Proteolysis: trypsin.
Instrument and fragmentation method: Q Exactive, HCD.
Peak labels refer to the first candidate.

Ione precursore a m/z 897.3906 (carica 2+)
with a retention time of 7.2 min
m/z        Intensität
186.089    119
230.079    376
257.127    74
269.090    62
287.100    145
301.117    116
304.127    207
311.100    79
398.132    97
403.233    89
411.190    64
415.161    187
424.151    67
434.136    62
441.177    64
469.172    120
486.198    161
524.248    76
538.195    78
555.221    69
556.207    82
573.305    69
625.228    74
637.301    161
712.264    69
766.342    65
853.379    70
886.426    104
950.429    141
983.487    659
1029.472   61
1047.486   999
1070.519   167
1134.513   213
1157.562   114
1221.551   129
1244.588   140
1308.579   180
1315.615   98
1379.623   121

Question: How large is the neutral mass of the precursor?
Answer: Computed: 1792.767 Da. Method: (m/z − 1.00728) × 2.

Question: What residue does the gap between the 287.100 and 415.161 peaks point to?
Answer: The gap is 128.061, which matches glutamine (Q), residue mass 128.059.

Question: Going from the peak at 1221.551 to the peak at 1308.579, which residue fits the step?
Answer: The spacing of 87.028 matches serine (S), whose residue mass is 87.032.

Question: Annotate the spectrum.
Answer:
  403.233 y4
  637.301 y6 +SM(ox)
  766.342 y7 +E
  853.379 y8 +S
  950.429 y9 +P
  1047.486 y10 +P
  524.248 y10^2
  1134.513 y11 +S
  1221.551 y12 +S
  1308.579 y13 +S
  1379.623 y14 +A
  230.079 b2 +ND
  287.100 b3 +G
  415.161 b4 +Q
  486.198 b5 +A
  573.305 y6-CH4SO
  983.487 y10-CH4SO
  1029.472 y10-H2O
  1070.519 y11-CH4SO
  1244.588 y13-CH4SO
  1315.615 y14-CH4SO
  269.090 b3-H2O
  398.132 b4-NH3
  469.172 b5-NH3
  555.221 b6-H2O
  556.207 b6-NH3
  186.089 int GQ
  257.127 int GQA
  301.117 int DGQ
  411.190 int PPSE

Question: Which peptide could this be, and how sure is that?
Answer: NDGQASSSPPSESM(ox)GQAK
Estimated confidence: 99%
Alternative assignments: nothing close

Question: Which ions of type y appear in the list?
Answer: y4, y6, y7, y8, y9, y10, y11, y12, y13 and y14.

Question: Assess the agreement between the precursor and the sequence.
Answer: Taking 897.3840 as the calculated m/z, the error equals +7.4 ppm.

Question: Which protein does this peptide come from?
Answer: Protein SLX4IP (SLX4IP, Q5VYV7), residues 206 to 223.